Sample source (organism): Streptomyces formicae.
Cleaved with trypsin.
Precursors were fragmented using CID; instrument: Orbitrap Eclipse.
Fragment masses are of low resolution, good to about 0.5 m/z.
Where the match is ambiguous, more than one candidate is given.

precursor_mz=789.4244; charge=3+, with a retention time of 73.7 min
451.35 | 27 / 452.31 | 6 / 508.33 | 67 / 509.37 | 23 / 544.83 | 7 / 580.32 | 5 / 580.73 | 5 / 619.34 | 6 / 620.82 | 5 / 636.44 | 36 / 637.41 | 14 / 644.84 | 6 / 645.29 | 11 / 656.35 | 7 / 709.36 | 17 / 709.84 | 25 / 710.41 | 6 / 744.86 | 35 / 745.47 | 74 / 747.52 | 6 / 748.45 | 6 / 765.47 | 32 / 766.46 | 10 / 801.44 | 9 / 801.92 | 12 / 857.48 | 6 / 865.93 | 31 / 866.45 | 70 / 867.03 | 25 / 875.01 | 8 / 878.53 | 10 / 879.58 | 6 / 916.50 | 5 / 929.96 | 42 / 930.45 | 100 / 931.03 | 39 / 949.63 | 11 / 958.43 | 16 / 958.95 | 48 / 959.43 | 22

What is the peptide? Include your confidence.
(tmtpro)-HSFAAAQAAEEALEQGK(tmtpro) [0.99]

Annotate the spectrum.
y1 at 451.35, y1+i at 452.31, y2 at 508.33, b8(2+) at 544.83, b9(2+) at 580.32, y3-NH3 at 619.34, y3 at 636.44, y3+i at 637.41, b10(2+) at 645.29, b11(2+) at 709.84, b12(2+) at 744.86, y4 at 765.47, y4+i at 766.46, b13(2+) or y13-H2O(2+) at 801.44, b14(2+) at 865.93, y5 at 878.53, y5+i at 879.58, b15(2+) at 930.45, y6 at 949.63, b16(2+) at 958.95

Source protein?
Protein-disulfide isomerase (KY5_1329, A0A291Q4B7), residues 55 to 71.